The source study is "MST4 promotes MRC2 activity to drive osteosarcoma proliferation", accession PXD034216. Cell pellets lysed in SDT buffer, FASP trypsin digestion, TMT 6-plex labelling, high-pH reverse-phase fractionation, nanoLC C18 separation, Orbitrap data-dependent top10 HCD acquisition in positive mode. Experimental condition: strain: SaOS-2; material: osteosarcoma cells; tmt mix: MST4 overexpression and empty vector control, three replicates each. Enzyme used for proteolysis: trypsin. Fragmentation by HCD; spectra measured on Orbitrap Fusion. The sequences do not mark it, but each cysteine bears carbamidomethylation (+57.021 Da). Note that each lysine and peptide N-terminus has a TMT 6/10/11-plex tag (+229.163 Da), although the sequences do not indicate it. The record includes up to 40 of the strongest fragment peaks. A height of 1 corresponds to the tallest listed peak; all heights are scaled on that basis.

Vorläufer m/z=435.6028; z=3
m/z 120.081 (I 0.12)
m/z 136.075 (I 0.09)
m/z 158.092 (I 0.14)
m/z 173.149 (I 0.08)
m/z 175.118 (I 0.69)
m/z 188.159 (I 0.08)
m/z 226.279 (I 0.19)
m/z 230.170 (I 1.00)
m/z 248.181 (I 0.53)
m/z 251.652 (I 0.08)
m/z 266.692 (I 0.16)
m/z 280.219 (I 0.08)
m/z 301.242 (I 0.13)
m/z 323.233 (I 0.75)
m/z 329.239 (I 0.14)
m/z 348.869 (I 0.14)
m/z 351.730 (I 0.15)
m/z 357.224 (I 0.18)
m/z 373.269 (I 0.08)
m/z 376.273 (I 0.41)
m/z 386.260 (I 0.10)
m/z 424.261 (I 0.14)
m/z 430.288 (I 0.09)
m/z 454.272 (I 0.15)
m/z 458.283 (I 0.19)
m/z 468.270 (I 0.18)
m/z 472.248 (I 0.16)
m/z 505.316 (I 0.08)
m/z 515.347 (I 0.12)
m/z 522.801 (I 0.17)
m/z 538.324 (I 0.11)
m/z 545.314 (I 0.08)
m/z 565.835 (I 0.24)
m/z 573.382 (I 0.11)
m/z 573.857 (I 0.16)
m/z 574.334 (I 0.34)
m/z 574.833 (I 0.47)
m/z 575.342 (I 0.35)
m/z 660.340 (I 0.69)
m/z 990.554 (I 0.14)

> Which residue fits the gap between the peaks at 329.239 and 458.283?
Difference 129.044, in line with glutamate (E) (residue mass 129.043).

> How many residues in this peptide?
Length: 7 residues.

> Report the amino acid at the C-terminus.
The residue is arginine (R).

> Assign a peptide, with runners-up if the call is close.
- VESDIKR - very high, 99%

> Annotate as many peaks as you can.
230.170	whole tag
323.233	y3^2
660.340	b4
175.118	y1
565.835	b6^2
458.283	b2
266.692	y2^2
158.092	y1-NH3
424.261	y5^2
329.239	b1
301.242	a1
515.347	y2-NH3
430.288	a2
545.314	b3

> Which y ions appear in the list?
y1, y2, y3 and y5.